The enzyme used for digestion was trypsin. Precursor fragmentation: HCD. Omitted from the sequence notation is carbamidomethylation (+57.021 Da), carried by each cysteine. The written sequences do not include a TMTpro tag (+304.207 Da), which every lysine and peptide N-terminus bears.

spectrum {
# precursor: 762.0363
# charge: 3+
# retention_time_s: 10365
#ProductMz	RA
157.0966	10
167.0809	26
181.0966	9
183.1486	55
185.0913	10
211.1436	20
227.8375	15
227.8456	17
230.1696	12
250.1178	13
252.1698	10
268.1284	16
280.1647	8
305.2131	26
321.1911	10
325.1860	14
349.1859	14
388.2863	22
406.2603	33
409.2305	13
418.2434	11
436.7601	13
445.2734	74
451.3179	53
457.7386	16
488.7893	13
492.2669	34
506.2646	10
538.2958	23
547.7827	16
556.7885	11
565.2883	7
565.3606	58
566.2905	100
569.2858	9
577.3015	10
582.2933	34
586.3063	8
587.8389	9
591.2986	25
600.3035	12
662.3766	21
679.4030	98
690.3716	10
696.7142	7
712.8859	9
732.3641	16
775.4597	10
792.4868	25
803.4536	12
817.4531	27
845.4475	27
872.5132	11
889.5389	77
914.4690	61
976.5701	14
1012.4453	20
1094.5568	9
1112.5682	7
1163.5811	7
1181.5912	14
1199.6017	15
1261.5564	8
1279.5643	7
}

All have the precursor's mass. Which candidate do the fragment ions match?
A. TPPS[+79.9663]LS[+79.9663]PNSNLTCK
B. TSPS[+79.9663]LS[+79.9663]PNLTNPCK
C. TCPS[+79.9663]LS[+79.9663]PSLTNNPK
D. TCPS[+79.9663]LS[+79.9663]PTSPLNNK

D

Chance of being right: 99%
Fragment assignments: {"451.3179": "y1", "565.3606": "y2", "679.4030": "y3", "792.4868": "y4", "889.5389": "y5", "445.2734": "y5 2+", "976.5701": "y6", "488.7893": "y6 2+", "587.8389": "y8 2+", "406.2603": "b1", "566.2905": "b2", "662.3766": "y3-NH3", "775.4597": "y4-NH3", "872.5132": "y5-NH3", "436.7601": "y5-NH3 2+", "732.3641": "b4-H3PO4", "845.4475": "b5-H3PO4", "1012.4453": "b6-H3PO4", "538.2958": "a2", "157.0966": "internal SP-CO", "167.0809": "internal SP-H2O", "183.1486": "internal PL-CO", "185.0913": "internal SP", "211.1436": "internal PL", "325.1860": "internal PLN", "305.2131": "intact tag"}